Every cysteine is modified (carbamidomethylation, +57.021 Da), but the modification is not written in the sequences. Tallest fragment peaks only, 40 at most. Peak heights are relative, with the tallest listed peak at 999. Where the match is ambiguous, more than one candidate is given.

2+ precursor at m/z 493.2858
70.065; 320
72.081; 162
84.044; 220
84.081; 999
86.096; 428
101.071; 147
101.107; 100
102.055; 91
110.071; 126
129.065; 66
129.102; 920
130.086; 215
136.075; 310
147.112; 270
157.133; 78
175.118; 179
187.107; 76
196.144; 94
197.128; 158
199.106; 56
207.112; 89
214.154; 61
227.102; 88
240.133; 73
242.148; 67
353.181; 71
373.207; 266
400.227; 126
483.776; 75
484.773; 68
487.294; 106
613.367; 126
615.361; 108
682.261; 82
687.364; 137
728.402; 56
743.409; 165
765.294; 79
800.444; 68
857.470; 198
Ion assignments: 147.112 -> y1, 373.207 -> y3, 687.364 -> y7, 800.444 -> y8, 857.470 -> y9, 613.367 -> b7, 129.102 -> y1-H2O, 130.086 -> y1-NH3, 101.107 -> a1, 484.773 -> parent-NH3(2+), 70.065 -> imm. P, 84.044 -> imm. E-H2O, 84.081 -> imm. K-NH3, 86.096 -> imm. L/I, 102.055 -> imm. E
Hits:
  KGLGGLSPEK (99%)
Elemental formula: C43H76N12O14
Monoisotopic mass: 984.5604 Da
Error: -3.4 ppm
Matched intensity: 62%
Cleavages seen: 5 of 9
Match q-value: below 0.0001
From protein: Uncharacterized protein (MEDL_13136, A0A8S3QTW6)
Protein positions: 631-640
Organism: Mytilus edulis
Measured neutral mass: 984.557 Da

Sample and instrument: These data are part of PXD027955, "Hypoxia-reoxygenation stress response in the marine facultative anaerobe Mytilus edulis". Organism: Mytilus edulis. The protease used was trypsin. Acquisition was done on Q Exactive.